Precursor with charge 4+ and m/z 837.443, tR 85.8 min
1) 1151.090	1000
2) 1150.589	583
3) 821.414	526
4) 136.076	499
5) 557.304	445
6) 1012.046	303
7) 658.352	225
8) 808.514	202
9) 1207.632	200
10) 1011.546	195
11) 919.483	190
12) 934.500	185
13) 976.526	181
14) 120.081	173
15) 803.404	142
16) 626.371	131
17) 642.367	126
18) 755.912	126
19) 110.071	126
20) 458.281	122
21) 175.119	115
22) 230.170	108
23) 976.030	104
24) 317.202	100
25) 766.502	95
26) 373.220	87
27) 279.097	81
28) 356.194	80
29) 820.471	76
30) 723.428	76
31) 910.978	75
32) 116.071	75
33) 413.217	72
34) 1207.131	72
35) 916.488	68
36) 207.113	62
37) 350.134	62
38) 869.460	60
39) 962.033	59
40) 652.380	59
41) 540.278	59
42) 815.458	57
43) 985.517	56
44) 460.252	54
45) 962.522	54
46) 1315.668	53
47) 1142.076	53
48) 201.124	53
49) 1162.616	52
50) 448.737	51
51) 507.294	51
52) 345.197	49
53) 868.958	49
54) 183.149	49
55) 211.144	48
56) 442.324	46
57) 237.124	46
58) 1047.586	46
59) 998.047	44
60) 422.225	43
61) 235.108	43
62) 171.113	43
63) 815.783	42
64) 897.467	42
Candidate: [+229.1629]-SPLDNSAAQQLRPETIAYDLIYTPSPTR
P(correct): 0.99
Mods: a TMT 6/10/11-plex tag on the N-terminus
Chemical formula: C145[13C]4H237N38[15N]O48
Calculated monoisotopic mass: 3345.7408 Da
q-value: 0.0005
Source protein: Shikimate dehydrogenase (NADP(+)) (aroE, Q31KC2)
Organism: Synechococcus elongatus
Order not shown by the fragments: P2-D4, N5-A8, Q9-R12, P13-E14, P26-T27
Ion assignments:
1) 1151.090	1000 [b19++ 13C]
2) 1150.589	583 [b19++]
3) 821.414	526 [y7]
4) 136.076	499 [immonium Y]
5) 557.304	445 [y5]
6) 1012.046	303 [b17++ 13C]
7) 658.352	225 [y6]
8) 808.514	202 [unknown]
9) 1207.632	200 [b20++ 13C]
10) 1011.546	195 [b17++]
11) 919.483	190 [b15++]
12) 934.500	185 [y8]
13) 976.526	181 [b16++ 13C]
14) 120.081	173 [unknown]
15) 803.404	142 [y7-H2O]
16) 626.371	131 [unknown]
17) 642.367	126 [b4]
18) 755.912	126 [b12++]
19) 110.071	126 [unknown]
20) 458.281	122 [unknown]
21) 175.119	115 [y1]
22) 230.170	108 [intact tag]
23) 976.030	104 [b16++]
24) 317.202	100 [b1]
25) 766.502	95 [unknown]
26) 373.220	87 [y3]
27) 279.097	81 [YD internal]
28) 356.194	80 [y3-NH3]
29) 820.471	76 [unknown]
30) 723.428	76 [unknown]
31) 910.978	75 [b15-NH3++]
32) 116.071	75 [unknown]
33) 413.217	72 [unknown]
34) 1207.131	72 [b20++]
35) 916.488	68 [y8-H2O]
36) 207.113	62 [AY-CO internal]
37) 350.134	62 [AYD internal]
38) 869.460	60 [b14++ 13C]
39) 962.033	59 [unknown]
40) 652.380	59 [unknown]
41) 540.278	59 [y5-NH3]
42) 815.458	57 [unknown]
43) 985.517	56 [b8]
44) 460.252	54 [y4]
45) 962.522	54 [unknown]
46) 1315.668	53 [unknown]
47) 1142.076	53 [b19-NH3++]
48) 201.124	53 [unknown]
49) 1162.616	52 [y10]
50) 448.737	51 [unknown]
51) 507.294	51 [unknown]
52) 345.197	49 [unknown]
53) 868.958	49 [b14++]
54) 183.149	49 [PL-CO internal]
55) 211.144	48 [PL internal]
56) 442.324	46 [unknown]
57) 237.124	46 [unknown]
58) 1047.586	46 [y9]
59) 998.047	44 [unknown]
60) 422.225	43 [unknown]
61) 235.108	43 [AY internal]
62) 171.113	43 [unknown]
63) 815.783	42 [unknown]
64) 897.467	42 [unknown]

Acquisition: The sample is from Synechococcus elongatus PCC 7942 = FACHB-805. Sample details: strain: PCC 7942; time: dawn; extract: insoluble pellet fraction. Digestion protease: trypsin. Recorded with HCD fragmentation (instrument: Orbitrap Fusion Lumos).